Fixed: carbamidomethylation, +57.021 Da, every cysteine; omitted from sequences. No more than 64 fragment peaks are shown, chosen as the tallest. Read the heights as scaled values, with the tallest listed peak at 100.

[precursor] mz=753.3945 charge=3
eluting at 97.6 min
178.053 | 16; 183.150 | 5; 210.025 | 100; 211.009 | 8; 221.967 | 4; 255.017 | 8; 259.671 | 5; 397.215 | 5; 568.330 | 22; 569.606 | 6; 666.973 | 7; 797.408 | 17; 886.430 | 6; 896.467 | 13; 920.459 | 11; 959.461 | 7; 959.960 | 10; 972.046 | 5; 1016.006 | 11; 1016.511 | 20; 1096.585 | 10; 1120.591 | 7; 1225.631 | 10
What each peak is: 568.330 (y4), 797.408 (y6 +ND), 896.467 (y7 +V), 1096.585 (y9 +SI), 1225.631 (y10 +E), 959.461 (y16++), 1016.006 (y17++ +L), 920.459 (b8), 1016.511 (b9-NH3), 959.960 (y16++ iso1)
Call: KVLFCSGQIESIVNDHRQK
Certainty: 90%
Mods: only the fixed ones | Molecular formula: C97H160N30O30S | Calculated mass: 2257.1637 Da | Bonds covered: 8 of 18 | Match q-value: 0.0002 | Precursor neutral mass: 2257.162 Da

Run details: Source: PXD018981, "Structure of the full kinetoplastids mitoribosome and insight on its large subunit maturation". The study covers Leishmania tarentolae and Trypanosoma cruzi cruzi. The digesting enzyme was trypsin. Measurements were performed with Q Exactive as the instrument.